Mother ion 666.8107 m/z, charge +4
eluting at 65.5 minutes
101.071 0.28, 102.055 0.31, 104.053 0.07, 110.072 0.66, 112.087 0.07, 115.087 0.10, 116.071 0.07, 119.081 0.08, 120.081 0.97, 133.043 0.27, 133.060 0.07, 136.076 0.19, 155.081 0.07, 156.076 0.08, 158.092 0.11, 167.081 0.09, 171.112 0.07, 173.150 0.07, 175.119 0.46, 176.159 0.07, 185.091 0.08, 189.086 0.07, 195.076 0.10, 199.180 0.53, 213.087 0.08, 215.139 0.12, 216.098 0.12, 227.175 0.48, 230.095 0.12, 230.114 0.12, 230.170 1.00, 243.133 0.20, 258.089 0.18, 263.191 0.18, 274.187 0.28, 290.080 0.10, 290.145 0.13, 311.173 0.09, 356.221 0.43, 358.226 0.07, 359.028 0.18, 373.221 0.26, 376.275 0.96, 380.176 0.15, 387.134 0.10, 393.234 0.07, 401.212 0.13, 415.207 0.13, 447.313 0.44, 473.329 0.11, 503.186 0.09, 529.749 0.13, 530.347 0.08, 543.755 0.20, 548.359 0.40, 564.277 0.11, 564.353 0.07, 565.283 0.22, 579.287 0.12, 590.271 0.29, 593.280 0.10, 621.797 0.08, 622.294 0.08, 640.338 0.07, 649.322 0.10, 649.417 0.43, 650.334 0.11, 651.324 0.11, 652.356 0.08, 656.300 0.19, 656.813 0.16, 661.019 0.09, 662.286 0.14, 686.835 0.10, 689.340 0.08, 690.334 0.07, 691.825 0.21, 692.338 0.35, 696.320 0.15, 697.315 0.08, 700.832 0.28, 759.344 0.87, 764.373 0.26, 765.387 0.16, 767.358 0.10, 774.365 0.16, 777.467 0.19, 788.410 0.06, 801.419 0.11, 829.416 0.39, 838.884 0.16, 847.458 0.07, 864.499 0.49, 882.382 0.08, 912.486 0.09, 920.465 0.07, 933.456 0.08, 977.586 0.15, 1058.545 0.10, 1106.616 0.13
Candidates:
1. [+229.1629]-GQYGGHPC[+57.0215]VGSAFETQPC[+57.0215]EPTR: 99%
Mods: a TMT 6/10/11-plex tag on the N-terminus, carbamidomethylation on C8 and carbamidomethylation on C18
Mass error: +2.9 ppm
Matched intensity: 41%
Backbone bonds with an ion: 11 of 21
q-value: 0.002
Termini: one end was not made by the enzyme
Fragment matches: 101.071 is imm Q | 102.055 is imm E | 110.072 is imm H | 112.087 is imm R-NH3 | 120.081 is imm F | 133.043 is imm C(cam) | 136.076 is imm Y | 158.092 is y1-NH3 | 175.119 is y1 | 216.098 is internal GSA | 230.170 is tag ion | 373.221 is y3 | 380.176 is y6^2 | 387.134 is internal PC[+57.0215]E | 415.207 is b6^2 | 543.755 is b8^2 | 593.280 is b9^2 | 621.797 is b10^2 | 622.294 is b10^2+i | 656.300 is b11-H2O^2 | 662.286 is y5 | 691.825 is b12-H2O^2 | 700.832 is b12^2 | 759.344 is y6 | 774.365 is b13^2 | 801.419 is a6 | 829.416 is b6 | 838.884 is b14^2

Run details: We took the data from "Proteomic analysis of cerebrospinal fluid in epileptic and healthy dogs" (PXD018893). Sampled organism(s): Canis lupus familiaris. Sample details: material: cerebrospinal fluid. Peptides were generated by digestion with trypsin. Instrument used: Q Exactive Plus.